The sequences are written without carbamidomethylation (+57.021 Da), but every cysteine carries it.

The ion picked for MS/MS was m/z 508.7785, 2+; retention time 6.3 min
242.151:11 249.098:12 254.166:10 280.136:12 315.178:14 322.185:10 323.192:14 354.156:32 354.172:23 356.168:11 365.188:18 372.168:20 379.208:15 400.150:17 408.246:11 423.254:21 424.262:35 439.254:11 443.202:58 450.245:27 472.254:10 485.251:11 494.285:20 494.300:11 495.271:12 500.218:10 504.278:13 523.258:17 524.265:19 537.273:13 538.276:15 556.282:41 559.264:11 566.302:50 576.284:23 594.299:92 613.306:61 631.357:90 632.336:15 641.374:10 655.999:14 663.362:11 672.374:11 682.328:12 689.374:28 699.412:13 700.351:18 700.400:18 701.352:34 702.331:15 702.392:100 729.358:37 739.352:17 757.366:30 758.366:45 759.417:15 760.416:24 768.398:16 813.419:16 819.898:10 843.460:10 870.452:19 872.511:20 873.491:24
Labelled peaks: 423.254 y3 +YIK | 494.300 y4 +A | 631.357 y5 +H | 702.392 y6 +A | 408.246 y7++ +L | 872.511 y8 +G | 523.258 b6 | 594.299 b7 +A | 757.366 b8 +Y | 870.452 b9 +I | 576.284 b7-H2O | 739.352 b8-H2O | 495.271 a6 | 566.302 a7 | 242.151 GLA internal | 322.185 LAH internal | 372.168 HAY internal | 379.208 GLAH internal | 443.202 AHAY internal | 485.251 HAYI internal
Suggested sequence: GSGLAHAYIK
Estimated confidence: 99%
Modified residues: none
Elemental formula: C46H73N13O13
Calculated mass: 1015.5451 Da
Matched intensity: 43%
Protein match: Leucine-rich repeat-containing protein 23 (Lrrc23, O35125)
Position in protein: 61-70
Protein's organism: Mus musculus
Neutral mass: 1015.542 Da
Peptide ends: one end was not made by the enzyme
Stretches of unproven order: G1-S2

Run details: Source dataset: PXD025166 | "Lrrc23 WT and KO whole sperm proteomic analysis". The sample analysed here came from Mus musculus. Conditions of this sample: material: sperm; genotype: wild type; extract: urea lysate, trypsin digest. enzyme=trypsin. Instrument | timsTOF Pro.